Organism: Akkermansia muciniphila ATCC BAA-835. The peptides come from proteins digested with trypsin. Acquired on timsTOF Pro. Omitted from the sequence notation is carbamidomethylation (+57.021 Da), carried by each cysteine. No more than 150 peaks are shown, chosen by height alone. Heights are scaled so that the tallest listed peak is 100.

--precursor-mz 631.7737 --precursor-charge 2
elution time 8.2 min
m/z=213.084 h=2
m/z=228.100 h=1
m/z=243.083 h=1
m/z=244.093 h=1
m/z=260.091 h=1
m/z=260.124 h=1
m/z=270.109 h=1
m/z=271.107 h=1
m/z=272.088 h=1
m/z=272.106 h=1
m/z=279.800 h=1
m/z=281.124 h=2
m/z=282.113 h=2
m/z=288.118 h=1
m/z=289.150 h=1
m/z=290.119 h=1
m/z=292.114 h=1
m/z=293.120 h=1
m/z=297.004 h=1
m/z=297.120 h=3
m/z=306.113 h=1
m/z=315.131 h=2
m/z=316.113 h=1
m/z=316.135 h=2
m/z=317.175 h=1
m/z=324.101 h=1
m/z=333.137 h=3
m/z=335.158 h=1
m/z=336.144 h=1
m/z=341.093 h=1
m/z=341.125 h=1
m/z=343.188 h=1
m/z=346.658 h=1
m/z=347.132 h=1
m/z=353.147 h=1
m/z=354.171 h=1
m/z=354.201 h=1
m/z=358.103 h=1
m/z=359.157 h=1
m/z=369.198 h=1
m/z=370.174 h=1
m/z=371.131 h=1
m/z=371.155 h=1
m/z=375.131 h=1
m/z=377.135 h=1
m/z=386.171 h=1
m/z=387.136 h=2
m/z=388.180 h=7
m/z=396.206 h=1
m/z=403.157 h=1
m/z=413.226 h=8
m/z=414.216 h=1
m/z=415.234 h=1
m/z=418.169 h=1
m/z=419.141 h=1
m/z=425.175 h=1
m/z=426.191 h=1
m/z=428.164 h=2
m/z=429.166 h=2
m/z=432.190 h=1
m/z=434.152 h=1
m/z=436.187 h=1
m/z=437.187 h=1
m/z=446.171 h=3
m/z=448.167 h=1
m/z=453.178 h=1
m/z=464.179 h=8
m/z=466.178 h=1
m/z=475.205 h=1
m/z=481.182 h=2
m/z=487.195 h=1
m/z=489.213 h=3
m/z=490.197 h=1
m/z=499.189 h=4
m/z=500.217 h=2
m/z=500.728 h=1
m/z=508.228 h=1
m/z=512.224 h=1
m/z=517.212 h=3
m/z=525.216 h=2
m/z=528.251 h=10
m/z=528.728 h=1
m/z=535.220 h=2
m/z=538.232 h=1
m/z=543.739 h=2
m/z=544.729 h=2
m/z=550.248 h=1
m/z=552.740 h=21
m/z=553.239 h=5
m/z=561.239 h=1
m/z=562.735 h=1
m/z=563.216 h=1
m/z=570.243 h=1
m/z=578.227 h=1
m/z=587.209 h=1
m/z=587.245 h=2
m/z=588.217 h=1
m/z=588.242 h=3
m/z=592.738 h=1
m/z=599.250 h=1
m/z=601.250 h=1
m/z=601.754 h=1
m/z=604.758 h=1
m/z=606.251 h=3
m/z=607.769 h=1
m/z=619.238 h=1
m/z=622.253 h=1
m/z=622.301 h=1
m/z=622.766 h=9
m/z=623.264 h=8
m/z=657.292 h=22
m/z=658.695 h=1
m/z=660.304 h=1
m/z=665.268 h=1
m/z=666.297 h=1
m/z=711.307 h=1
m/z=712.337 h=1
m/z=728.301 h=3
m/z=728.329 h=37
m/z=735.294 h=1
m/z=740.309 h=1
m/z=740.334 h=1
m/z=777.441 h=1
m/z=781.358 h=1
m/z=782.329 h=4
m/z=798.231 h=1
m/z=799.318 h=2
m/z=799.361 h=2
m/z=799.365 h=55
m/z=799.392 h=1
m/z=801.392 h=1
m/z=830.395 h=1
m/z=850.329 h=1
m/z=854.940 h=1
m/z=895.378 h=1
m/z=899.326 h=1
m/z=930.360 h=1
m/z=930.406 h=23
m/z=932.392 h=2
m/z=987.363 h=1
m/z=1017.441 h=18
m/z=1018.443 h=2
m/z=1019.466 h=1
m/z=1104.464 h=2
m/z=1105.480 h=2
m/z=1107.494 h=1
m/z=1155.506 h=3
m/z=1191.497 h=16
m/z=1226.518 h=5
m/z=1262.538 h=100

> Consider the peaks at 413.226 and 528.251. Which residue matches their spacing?
It works out to 115.025, which fits aspartate (D) (residue mass 115.027).

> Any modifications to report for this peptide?
No, there is none to report.

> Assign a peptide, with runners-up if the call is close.
ASSSMAAEDHTR, near certain, 99%

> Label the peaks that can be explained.
ion	m/z
b3-H2O	228.100
internal-SSM	306.113
b4-H2O	315.131
internal-AED	316.113
b4	333.137
y3	413.226
a5	436.187
b5-H2O	446.171
b5	464.179
y9-H2O 2+	500.217
b6-H2O	517.212
y4	528.251
b6	535.220
y10-H2O 2+	543.739
y10 2+	552.740
y10 2+ iso1	553.239
y11-H2O 2+	587.245
b7-H2O	588.242
b7	606.251
parent-H2O 2+	622.766
parent-H2O 2+ iso1	623.264
y5	657.292
y6-NH3	711.307
y6	728.329
b8	735.294
y7-H2O	781.358
y7-NH3	782.329
y7	799.365
b9	850.329
y8	930.406
b10	987.363
y9	1017.441
y9 iso1	1018.443
y10	1104.464
y11	1191.497
parent	1262.538

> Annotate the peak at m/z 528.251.
The peak at m/z 528.251 comes from y4, that is, the last 4 residues (DHTR), charge 1+.

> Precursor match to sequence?
Taking 631.7751 as the calculated m/z, the error equals -2.3 ppm.

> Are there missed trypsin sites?
None.

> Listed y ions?
y3, y4, y5, y6, y7, y8, y9, y10 and y11.